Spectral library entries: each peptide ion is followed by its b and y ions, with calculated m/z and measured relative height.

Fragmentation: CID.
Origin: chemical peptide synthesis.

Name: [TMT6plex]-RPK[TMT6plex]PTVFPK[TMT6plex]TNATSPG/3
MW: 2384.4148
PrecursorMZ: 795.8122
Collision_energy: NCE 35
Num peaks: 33
260.124 6 y(3)
386.271 18 b(1)
420.795 6 b(3)^2
432.209 3 y(5)
469.321 3 b(4)^2
483.324 6 b(2)
502.782 6 y(8)^2
519.845 9 b(5)^2
546.252 21 y(6)
551.309 6 y(9)^2
569.379 35 b(6)^2
624.843 15 y(10)^2
642.913 85 b(7)^2
647.299 9 y(7)
674.377 6 y(11)^2
691.440 9 b(8)^2
724.901 12 y(12)^2
773.427 47 y(13)^2
840.582 6 b(3)
870.069 24 b(9)^2
920.592 18 b(10)^2
977.614 44 b(11)^2
1000.583 56 y(15)^2
1004.557 9 y(8)
1013.132 41 b(12)^2
1038.682 3 b(5)
1063.656 74 b(13)^2
1101.610 38 y(9)
1107.172 100 b(14)^2
1137.751 9 b(6)
1248.679 15 y(10)
1284.819 12 b(7)
1545.847 6 y(13)

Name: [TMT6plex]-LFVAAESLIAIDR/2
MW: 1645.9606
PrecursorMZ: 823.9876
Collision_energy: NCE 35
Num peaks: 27
290.146 3 y(2)
343.254 51 b(1)
394.237 1 y(7)^2
403.230 2 y(3)
474.267 17 y(4)
490.323 73 b(2)
494.277 1 y(9)^2
579.330 4 y(11)^2
587.351 18 y(5)
589.391 63 b(3)
652.864 3 y(12)^2
660.428 59 b(4)
700.435 20 y(6)
731.465 31 b(5)
787.467 62 y(7)
860.508 41 b(6)
916.510 25 y(8)
947.540 29 b(7)
987.547 49 y(9)
1058.584 100 y(10)
1060.624 33 b(8)
1157.652 60 y(11)
1173.708 26 b(9)
1244.745 14 b(10)
1304.721 93 y(12)
1357.829 6 b(11)
1472.856 48 b(12)

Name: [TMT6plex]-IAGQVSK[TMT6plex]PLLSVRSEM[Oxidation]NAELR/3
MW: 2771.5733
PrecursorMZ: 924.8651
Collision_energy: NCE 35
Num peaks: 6
288.203 14 y(2)
1012.617 29 b(15)^2
1215.670 43 y(20)^2
1243.196 100 b(19)^2
1299.738 29 b(20)^2
1307.637 14 y(11)

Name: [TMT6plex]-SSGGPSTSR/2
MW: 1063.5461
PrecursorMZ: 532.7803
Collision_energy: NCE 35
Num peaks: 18
175.119 35 y(1)
262.151 9 y(2)
317.202 33 b(1)
331.167 2 y(7)^2
363.199 53 y(3)
374.683 2 y(8)^2
404.234 26 b(2)
450.231 7 y(4)
461.256 23 b(3)
518.277 98 b(4)
547.283 9 y(5)
604.305 14 y(6)
615.330 7 b(5)
661.326 35 y(7)
702.362 100 b(6)
748.358 65 y(8)
803.410 53 b(7)
890.442 51 b(8)

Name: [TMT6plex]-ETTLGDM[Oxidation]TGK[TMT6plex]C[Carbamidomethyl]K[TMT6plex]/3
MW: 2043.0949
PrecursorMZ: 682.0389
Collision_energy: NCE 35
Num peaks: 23
359.213 11 b(1)
376.276 10 y(1)
447.286 5 y(3)^2
460.260 6 b(2)
475.797 27 y(4)^2
526.320 11 y(5)^2
536.306 11 y(2)
561.308 10 b(3)
599.838 64 y(6)^2
657.352 6 y(7)^2
674.392 5 b(4)
731.414 8 b(5)
742.404 6 y(9)^2
754.905 10 b(10)^2
792.928 6 y(10)^2
834.920 6 b(11)^2
843.452 23 y(11)^2
846.441 100 b(6)
893.564 3 y(3)
950.586 4 y(4)
993.476 2 b(7)
1051.633 1 y(5)
1094.524 1 b(8)

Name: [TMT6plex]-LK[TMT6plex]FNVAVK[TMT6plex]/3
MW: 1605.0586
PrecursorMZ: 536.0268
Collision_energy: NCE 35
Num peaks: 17
343.254 6 b(1)
350.760 13 b(2)^2
376.276 27 y(1)
424.294 17 b(3)^2
475.344 31 y(2)
481.315 100 b(4)^2
546.381 48 y(3)
566.368 62 b(6)^2
615.902 30 b(7)^2
632.413 24 y(7)^2
645.450 18 y(4)
759.493 7 y(5)
847.581 1 b(3)
906.561 5 y(6)
1060.692 1 b(5)
1131.729 2 b(6)
1230.797 2 b(7)

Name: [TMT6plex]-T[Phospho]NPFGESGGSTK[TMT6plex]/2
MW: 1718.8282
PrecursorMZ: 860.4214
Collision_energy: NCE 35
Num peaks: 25
376.276 14 y(1)
383.219 3 y(6)^2
411.184 41 b(1)
477.323 11 y(2)
525.227 33 b(2)
564.355 7 y(3)
598.311 5 y(10)^2
621.377 9 y(4)
622.280 4 b(3)
655.333 3 y(11)^2
678.398 21 y(5)
765.430 51 y(6)
769.348 13 b(4)
826.370 8 b(5)
894.473 8 y(7)
951.494 24 y(8)
955.412 29 b(6)
1042.444 3 b(7)
1098.563 8 y(9)
1099.466 7 b(8)
1156.487 3 b(9)
1195.616 100 y(10)
1243.519 1 b(10)
1309.659 87 y(11)
1344.567 2 b(11)

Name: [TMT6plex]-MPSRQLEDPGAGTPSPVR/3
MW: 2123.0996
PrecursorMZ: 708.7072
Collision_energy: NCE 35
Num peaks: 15
351.202 1 b(4)^2
361.211 3 b(1)
536.295 5 b(7)^2
545.295 3 b(3)
555.325 3 y(5)
593.808 100 b(8)^2
656.373 1 y(6)
670.845 1 b(10)^2
785.398 2 b(13)^2
877.441 2 b(15)^2
882.455 4 y(17)^2
938.505 63 y(10)
975.501 3 b(17)^2
1053.532 1 y(11)
1186.609 1 b(8)